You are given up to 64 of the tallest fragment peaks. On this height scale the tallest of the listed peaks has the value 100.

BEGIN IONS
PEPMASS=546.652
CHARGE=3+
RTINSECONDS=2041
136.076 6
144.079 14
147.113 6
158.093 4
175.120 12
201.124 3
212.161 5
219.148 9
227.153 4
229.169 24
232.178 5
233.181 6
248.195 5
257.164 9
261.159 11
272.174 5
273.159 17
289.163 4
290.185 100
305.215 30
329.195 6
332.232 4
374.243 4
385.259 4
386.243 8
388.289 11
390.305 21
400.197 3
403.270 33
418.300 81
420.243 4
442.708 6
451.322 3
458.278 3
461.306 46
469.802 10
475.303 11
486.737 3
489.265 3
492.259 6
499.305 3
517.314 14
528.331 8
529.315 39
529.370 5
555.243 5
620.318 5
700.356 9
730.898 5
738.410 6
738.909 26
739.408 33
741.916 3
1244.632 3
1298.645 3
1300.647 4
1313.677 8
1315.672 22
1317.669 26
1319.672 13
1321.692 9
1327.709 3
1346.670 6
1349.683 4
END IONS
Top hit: (+304.21)-NSK(+304.21)PWQGGR (probable, 90%)
Molecular formula: C60[13C]14H118N18[15N]4O19; Theoretical neutral mass: 1636.9295 Da; Matched intensity: 9%; Bond coverage: 3 of 8; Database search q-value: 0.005; Protein: Glutamate receptor ionotropic, delta-2 (Grid2, Q61625); Species: Mus musculus
Marked peaks:
* 175.120 = y1
* 289.163 = y3
* 700.356 = y6
* 469.802 = b3^2
* 158.093 = y1-17
* 400.197 = y4-17
* 489.265 = b2-17
* 305.215 = whole tag

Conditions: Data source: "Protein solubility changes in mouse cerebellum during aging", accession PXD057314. The sample originates from Mus musculus. The study examines how protein solubility in mouse cerebellum changes with age, profiling soluble and insoluble (insolubilome) tissue fractions. Samples were pooled in one 18-plex TMT set, and each run is one basic pH reverse phase fraction of that pooled mix. Sample details: run type: fraction series; material: cerebellum; fraction: 20. Proteolytic enzyme: trypsin. The fragmentation method was HCD, and the measurements were made on Orbitrap Exploris 480.